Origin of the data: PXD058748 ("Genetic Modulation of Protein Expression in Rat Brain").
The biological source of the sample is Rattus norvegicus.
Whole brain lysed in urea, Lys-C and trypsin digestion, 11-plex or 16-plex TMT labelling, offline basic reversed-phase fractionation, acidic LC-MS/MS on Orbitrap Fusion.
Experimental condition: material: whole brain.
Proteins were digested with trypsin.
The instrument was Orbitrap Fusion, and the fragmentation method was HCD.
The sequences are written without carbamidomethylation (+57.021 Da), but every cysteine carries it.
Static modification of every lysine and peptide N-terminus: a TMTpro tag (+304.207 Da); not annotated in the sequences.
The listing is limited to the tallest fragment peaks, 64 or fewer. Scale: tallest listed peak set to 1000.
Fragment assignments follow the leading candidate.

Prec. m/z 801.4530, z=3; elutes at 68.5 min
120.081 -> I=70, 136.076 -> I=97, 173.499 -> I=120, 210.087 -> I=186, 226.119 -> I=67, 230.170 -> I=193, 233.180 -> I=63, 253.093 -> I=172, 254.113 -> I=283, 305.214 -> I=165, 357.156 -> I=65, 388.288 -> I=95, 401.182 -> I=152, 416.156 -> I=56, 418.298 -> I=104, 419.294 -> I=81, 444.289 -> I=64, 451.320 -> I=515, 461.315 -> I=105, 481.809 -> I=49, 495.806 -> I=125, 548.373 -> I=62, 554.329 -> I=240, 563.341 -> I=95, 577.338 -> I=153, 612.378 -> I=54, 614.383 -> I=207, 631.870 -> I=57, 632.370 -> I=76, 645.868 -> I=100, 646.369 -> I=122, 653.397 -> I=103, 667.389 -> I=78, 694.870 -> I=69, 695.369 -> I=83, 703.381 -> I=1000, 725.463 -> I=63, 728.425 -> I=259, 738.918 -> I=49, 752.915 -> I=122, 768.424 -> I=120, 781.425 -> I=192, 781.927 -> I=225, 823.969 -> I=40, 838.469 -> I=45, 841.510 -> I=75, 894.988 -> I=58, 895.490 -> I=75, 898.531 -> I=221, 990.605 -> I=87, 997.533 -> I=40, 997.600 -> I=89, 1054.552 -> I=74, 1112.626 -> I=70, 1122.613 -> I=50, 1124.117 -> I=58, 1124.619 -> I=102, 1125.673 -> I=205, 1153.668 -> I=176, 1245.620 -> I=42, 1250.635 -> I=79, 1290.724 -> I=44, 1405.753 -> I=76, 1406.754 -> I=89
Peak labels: y1 +K 451.32, y2 +Y 614.38, y3 +N 728.43, y4 +L 841.51, y5 +G 898.53, y6 +V 997.60, y7 +D 1112.63, b1 +R 461.32, b6 990.61, b6²⁺ 495.81, b7 +Y 1153.67, b7²⁺ 577.34, b8 +H 1290.72, b8²⁺ 645.87, b9 +D 1405.75, b9²⁺ 703.38, b10²⁺ +V 752.92, b11²⁺ +G 781.43, b13²⁺ +LN 894.99, b3-NH3 612.38, b4-NH3 725.46, b9-NH3²⁺ 694.87, a7 1125.67, internal HD 253.09, internal YHD 416.16, F immonium 120.08, Y immonium 136.08, tag ion 305.21, b8²⁺ M+1 646.37, b9-NH3²⁺ M+1 695.37, b11²⁺ M+1 781.93, b13²⁺ M+1 895.49, b9 M+1 1406.75
Peptide: RPAIFTYHDVGLNYK, probability 99%
Mods: only the fixed ones; Monoisotopic mass: 2401.3403 Da; Precursor error: -1.3 ppm; Intensity explained: 64%; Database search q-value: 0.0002; Organism: Rattus norvegicus; Residues the ladder does not order: P2-T6